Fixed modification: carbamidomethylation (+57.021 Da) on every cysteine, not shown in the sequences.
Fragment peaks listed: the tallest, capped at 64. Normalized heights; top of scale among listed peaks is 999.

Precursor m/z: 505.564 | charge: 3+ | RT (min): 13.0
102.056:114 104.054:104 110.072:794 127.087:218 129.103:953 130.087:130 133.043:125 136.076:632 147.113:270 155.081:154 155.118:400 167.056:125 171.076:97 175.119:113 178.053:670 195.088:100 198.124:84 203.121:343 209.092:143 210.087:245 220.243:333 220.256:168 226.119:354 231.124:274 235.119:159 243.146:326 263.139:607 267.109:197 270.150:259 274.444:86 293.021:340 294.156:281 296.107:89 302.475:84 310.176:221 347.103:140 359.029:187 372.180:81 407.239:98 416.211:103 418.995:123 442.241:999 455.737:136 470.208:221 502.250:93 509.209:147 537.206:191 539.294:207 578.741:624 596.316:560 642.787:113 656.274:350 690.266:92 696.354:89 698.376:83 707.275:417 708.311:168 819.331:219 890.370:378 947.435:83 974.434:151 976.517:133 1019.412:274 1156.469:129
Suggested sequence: VMKHEAYGECYK
Certainty: 0.99
Calculated mass: 1513.6694 Da | Bonds covered: 10 of 11 | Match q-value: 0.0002 | Organism: Homo sapiens | Precursor neutral mass: 1513.670 Da | Order not fixed by the main ion series: G8-E9
Annotated peaks:
102.056 114 immonium E
104.054 104 immonium M
110.072 794 immonium H
127.087 218 unassigned
129.103 953 y1-H2O
130.087 130 y1-NH3
133.043 125 immonium C(cam)
136.076 632 immonium Y
147.113 270 y1
155.081 154 unassigned
155.118 400 unassigned
167.056 125 unassigned
171.076 97 unassigned
175.119 113 unassigned
178.053 670 unassigned
195.088 100 unassigned
198.124 84 unassigned
203.121 343 a2
209.092 143 unassigned
210.087 245 unassigned
220.243 333 unassigned
220.256 168 unassigned
226.119 354 unassigned
231.124 274 unassigned
235.119 159 unassigned
243.146 326 unassigned
263.139 607 unassigned
267.109 197 unassigned
270.150 259 unassigned
274.444 86 unassigned
293.021 340 unassigned
294.156 281 unassigned
296.107 89 unassigned
302.475 84 unassigned
310.176 221 y2
347.103 140 int GEC
359.029 187 unassigned
372.180 81 unassigned
407.239 98 unassigned
416.211 103 unassigned
418.995 123 unassigned
442.241 999 unassigned
455.737 136 unassigned
470.208 221 y3
502.250 93 unassigned
509.209 147 unassigned
537.206 191 unassigned
539.294 207 unassigned
578.741 624 y9²⁺
596.316 560 unassigned
642.787 113 y10²⁺
656.274 350 y5
690.266 92 unassigned
696.354 89 b6
698.376 83 unassigned
707.275 417 unassigned
708.311 168 y11²⁺
819.331 219 y6
890.370 378 y7
947.435 83 unassigned
974.434 151 unassigned
976.517 133 unassigned
1019.412 274 y8
1156.469 129 y9

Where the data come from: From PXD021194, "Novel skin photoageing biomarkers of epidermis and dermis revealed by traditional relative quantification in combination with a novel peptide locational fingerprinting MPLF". The sample is from Homo sapiens. The digestion used trypsin. The measurements were made on Q Exactive.